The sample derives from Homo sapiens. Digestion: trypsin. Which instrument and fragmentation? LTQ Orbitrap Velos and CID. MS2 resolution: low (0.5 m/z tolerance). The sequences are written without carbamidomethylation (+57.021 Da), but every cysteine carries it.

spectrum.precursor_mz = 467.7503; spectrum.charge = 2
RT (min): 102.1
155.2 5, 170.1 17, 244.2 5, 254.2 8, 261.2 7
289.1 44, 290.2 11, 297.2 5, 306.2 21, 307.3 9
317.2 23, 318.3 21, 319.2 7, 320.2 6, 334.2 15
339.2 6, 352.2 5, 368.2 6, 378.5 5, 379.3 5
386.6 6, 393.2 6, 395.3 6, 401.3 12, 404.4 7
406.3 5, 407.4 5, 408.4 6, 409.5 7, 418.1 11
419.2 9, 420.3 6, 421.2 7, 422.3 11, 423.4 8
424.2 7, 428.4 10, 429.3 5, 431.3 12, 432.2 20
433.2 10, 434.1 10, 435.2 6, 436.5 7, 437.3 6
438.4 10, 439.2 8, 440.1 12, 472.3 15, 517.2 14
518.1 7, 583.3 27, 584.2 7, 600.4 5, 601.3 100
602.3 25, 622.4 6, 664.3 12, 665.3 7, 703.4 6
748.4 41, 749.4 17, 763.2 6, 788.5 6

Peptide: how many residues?
Its length is 7 residues.

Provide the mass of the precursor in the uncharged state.
933.486 Da, the result of (m/z minus 1.00728) times 2.

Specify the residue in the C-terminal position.
Lysine [K].

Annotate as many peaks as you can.
y1: 155.2
y2: 254.2
a2: 306.2
b2: 334.2
y3: 401.3
y4: 472.3
y5-H2O: 583.3
y5-H2O M+1: 584.2
y5: 601.3
y5 M+1: 602.3
y6: 748.4
y6 M+1: 749.4

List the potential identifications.
WFEAFVK[Label:13C(6)15N(2)] (prob. 99%)

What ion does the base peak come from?
The peak at m/z 601.3 is assigned to y5, which represents the last 5 residues (EAFVK), charge 1+.

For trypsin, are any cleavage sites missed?
Zero.